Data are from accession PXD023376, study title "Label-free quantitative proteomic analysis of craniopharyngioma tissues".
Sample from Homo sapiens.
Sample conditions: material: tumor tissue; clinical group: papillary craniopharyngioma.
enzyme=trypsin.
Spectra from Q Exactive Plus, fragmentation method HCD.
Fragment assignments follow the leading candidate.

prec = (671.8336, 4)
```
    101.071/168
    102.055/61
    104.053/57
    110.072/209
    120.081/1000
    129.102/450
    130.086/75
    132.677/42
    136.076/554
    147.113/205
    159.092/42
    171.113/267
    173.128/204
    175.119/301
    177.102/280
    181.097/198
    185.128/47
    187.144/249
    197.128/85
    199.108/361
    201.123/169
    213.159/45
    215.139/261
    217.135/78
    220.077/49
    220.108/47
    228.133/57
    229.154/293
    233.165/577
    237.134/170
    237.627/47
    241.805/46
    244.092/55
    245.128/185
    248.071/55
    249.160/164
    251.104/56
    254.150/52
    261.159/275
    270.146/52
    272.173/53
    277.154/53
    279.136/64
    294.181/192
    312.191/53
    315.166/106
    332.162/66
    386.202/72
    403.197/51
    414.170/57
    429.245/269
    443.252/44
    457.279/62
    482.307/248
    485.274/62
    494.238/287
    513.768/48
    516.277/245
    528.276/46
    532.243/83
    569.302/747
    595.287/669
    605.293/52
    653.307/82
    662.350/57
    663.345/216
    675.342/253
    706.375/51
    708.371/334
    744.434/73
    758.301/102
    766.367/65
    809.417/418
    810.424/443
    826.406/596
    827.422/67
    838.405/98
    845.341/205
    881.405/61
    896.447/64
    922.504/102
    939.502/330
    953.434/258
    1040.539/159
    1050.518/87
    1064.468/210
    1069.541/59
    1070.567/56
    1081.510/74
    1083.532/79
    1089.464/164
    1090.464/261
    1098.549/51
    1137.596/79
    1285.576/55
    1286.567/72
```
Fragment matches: 175.12: y1, 272.17: y2, 881.41: y17^2+, 129.10: b2^2+, 663.35: b6, 810.42: b7, 1137.60: b10, 569.30: b10^2+, 826.41: b16^2+, 171.11: b3-NH3^2+, 443.25: b4-H2O, 101.07: imm(Q), 120.08: imm(F)
Peptide: KKTCTTFIVDSTDPGGTLCQCGRPR (medium)
Neutral mass: 2683.305 Da